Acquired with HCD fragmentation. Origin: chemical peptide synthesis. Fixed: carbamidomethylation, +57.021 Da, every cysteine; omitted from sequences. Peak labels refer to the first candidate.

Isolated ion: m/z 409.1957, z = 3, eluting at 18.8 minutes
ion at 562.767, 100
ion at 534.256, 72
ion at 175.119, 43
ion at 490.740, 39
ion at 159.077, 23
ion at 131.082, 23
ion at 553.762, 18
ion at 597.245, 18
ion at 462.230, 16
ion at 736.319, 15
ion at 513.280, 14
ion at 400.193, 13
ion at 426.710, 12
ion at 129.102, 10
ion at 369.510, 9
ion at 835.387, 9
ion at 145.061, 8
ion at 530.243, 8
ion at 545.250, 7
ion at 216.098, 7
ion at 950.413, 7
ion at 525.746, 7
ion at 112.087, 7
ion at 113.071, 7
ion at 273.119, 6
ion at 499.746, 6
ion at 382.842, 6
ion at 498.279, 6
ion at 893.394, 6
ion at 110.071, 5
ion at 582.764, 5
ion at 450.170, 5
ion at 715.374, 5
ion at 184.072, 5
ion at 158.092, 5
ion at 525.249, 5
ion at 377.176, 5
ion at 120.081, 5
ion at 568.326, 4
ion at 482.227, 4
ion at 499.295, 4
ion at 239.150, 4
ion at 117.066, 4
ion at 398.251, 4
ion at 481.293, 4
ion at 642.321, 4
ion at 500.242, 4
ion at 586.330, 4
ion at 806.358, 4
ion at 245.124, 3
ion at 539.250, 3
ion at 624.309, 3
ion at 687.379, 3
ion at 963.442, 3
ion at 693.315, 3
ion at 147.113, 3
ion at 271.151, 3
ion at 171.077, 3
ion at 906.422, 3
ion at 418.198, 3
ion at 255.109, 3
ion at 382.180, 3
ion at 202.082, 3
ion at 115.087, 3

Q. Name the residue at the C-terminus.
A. The residue is arginine (R).

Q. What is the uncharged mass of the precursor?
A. The calculation (m/z − 1.00728) × 3 returns 1224.565 Da.

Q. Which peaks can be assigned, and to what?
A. 112.087: imm. R-NH3; 117.066: internal-GS-CO; 120.081: imm. F; 131.082: a2; 145.061: internal-GS; 158.092: y1-NH3; 159.077: b2; 175.119: y1; 184.072: internal-GSG-H2O; 202.082: internal-GSG; 216.098: internal-SGA; 273.119: y2-NH3; 377.176: y5++; 418.198: y6-NH3++; 426.710: y6++; 462.230: y7++; 482.227: y8-NH3++; 490.740: y8++; 525.249: y9-H2O++; 525.746: y9-NH3++; 534.256: y9++; 553.762: y10-H2O++; 562.767: y10++; 597.245: y4; 736.319: y5-NH3; 835.387: y6-NH3; 906.422: y7-NH3; 963.442: y8-NH3

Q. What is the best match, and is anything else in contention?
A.
1. TGSGAVRFCDR (prob. 99%)

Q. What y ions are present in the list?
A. y1, y4, y5, y6, y7, y8, y9 and y10.

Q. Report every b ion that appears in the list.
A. b2.